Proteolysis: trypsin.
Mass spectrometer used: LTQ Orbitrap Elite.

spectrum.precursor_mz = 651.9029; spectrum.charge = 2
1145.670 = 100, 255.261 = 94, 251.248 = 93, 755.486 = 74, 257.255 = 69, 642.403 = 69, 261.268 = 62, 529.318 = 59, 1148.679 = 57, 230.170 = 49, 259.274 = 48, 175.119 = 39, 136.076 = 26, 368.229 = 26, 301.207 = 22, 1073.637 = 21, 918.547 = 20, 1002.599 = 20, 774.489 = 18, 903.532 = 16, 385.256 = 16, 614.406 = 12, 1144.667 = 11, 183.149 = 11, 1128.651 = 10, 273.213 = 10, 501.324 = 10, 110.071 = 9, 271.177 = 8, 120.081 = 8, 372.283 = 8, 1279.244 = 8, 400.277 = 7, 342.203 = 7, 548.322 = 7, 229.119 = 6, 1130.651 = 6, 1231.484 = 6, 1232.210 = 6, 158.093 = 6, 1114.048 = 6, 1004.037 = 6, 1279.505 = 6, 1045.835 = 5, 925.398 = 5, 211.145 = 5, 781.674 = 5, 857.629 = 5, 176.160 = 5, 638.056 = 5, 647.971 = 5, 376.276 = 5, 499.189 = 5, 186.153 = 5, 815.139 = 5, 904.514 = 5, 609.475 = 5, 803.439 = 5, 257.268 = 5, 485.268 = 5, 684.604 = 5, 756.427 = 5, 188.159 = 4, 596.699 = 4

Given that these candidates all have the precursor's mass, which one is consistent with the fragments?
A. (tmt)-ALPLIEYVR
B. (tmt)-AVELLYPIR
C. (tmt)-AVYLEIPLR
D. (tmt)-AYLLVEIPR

B, which is (tmt)-AVELLYPIR.

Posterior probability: 99%
Ion assignments:
- 755.49: b5+
- 642.40: b4+
- 529.32: b3+
- 230.17: tag ion
- 175.12: y1+
- 136.08: imm. Y
- 368.23: y3-NH3+
- 301.21: b1+
- 918.55: b6+
- 1002.60: y8+
- 774.49: y6+
- 903.53: y7+
- 385.26: y3+
- 614.41: a4+
- 273.21: a1+
- 501.32: a3+
- 271.18: y2-NH3+
- 372.28: a2+
- 400.28: b2+
- 342.20: int VEL
- 548.32: y4+
- 158.09: y1-NH3+